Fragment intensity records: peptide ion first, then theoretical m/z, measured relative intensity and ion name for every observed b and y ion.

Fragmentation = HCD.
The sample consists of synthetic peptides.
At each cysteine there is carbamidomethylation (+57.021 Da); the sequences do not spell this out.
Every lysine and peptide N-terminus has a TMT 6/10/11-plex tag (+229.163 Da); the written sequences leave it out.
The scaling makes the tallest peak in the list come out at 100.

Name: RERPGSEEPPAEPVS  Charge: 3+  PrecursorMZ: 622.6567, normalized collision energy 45
• [106.050, 3] y1
• [205.118, 8] y2
• [302.171, 23] y3
• [336.211, 3] b3^2+
• [386.271, 7] b1
• [413.248, 2] b5^2+
• [456.764, 4] b6^2+
• [515.314, 5] b2
• [521.286, 39] b7^2+
• [585.807, 100] b8^2+
• [634.333, 76] b9^2+
• [671.415, 6] b3
• [682.860, 30] b10^2+
• [718.378, 44] b11^2+
• [782.899, 52] b12^2+
• [1041.564, 4] b7
• [1170.606, 4] b8

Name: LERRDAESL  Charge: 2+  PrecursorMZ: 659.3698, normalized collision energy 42
• [132.102, 25] y1
• [219.134, 38] y2
• [343.254, 44] b1
• [392.753, 58] b4^2+
• [423.725, 15] y7^2+
• [450.267, 53] b5^2+
• [472.297, 100] b2
• [485.785, 16] b6^2+
• [550.307, 73] b7^2+
• [593.823, 45] b8^2+
• [628.398, 23] b3
• [690.342, 23] y6
• [846.443, 15] y7

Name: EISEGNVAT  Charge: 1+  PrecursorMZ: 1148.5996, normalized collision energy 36
• [359.213, 98] b1
• [472.297, 52] b2
• [559.329, 37] b3
• [688.371, 36] b4
• [745.393, 36] b5
• [859.436, 100] b6
• [958.504, 21] b7
• [1029.541, 10] b8